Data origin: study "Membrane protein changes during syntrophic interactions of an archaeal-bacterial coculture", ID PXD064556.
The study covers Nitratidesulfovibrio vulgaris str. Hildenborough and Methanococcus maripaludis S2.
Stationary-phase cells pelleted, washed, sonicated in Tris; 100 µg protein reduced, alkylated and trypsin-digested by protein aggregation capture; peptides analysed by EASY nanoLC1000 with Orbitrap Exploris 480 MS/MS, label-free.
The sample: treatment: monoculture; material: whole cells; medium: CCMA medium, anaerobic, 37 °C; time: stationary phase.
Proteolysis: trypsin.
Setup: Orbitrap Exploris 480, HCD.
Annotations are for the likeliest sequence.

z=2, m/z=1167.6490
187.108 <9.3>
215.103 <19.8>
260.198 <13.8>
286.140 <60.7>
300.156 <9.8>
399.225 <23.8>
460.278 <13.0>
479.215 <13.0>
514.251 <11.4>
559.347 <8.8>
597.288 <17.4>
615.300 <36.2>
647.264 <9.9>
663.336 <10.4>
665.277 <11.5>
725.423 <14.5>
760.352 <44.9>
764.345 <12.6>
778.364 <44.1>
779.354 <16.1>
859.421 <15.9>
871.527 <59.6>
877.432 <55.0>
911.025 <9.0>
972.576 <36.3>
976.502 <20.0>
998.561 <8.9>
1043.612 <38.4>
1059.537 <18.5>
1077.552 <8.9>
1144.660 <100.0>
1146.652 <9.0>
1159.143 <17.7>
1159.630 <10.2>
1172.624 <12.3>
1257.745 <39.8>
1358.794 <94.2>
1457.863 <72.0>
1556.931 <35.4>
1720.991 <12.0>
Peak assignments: 260.198 (y2 +LK), 460.278 (y4 +AE), 559.347 (y5 +V), 871.527 (y8 +PSK), 972.576 (y9 +T), 1043.612 (y10 +A), 1144.660 (y11 +T), 1257.745 (y12 +I), 1358.794 (y13 +T), 1457.863 (y14 +V), 1556.931 (y15 +V), 911.025 (y17^2 +TY), 215.103 (b2 +DV), 286.140 (b3 +A), 399.225 (b4 +I), 514.251 (b5 +D), 615.300 (b6 +T), 778.364 (b7 +Y), 877.432 (b8 +V), 976.502 (b9 +V), 1077.552 (b10 +T), 597.288 (b6-H2O), 760.352 (b7-H2O), 859.421 (b8-H2O), 1059.537 (b10-H2O), 1172.624 (b11-H2O), 187.108 (a2), 1159.143 (parent-NH3^2), 300.156 (internal AID), 479.215 (internal DTYV)
Plausible peptides:
1) DVAIDTYVVTITATPSKVAELK (almost certain)
Modified residues: none | Formula: C105H176N24O35 | Mass error: +4.5 ppm | Explained intensity: 89% | From protein: Type-2 serine--tRNA ligase (serS, O30520) | Location: 95-116 | Species: Methanococcus maripaludis | Order taken from the database: D1-V2, P15-K17, A19-E20, L21-K22